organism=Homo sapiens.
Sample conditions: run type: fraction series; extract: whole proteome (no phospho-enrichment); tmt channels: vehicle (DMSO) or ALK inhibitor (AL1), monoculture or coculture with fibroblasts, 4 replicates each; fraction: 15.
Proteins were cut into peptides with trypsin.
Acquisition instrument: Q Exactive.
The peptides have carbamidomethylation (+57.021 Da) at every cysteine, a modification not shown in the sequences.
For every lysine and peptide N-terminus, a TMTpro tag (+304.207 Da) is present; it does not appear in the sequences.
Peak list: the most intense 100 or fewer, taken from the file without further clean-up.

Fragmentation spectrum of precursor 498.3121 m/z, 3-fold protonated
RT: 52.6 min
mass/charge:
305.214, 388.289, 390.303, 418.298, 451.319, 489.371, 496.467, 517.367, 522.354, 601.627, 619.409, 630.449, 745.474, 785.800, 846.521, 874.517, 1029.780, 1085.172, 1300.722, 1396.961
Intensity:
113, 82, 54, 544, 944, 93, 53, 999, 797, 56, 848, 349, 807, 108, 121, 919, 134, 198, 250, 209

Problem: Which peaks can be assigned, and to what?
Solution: 451.319 = y1; 522.354 = y2; 619.409 = y3; 418.298 = b1; 517.367 = b2; 630.449 = b3; 745.474 = b4; 874.517 = b5; 390.303 = a1; 489.371 = a2; 846.521 = a5; 305.214 = intact tag

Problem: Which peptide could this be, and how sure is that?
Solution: LVIDEPAK, firm, 99%

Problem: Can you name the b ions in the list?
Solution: b1, b2, b3, b4 and b5.

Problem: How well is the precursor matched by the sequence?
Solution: -0.9 ppm, based on a calculated m/z of 498.3125.

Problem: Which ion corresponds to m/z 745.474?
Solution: The peak at m/z 745.474 is the ion b4, which here means the first 4 residues (LVID), charge 1+.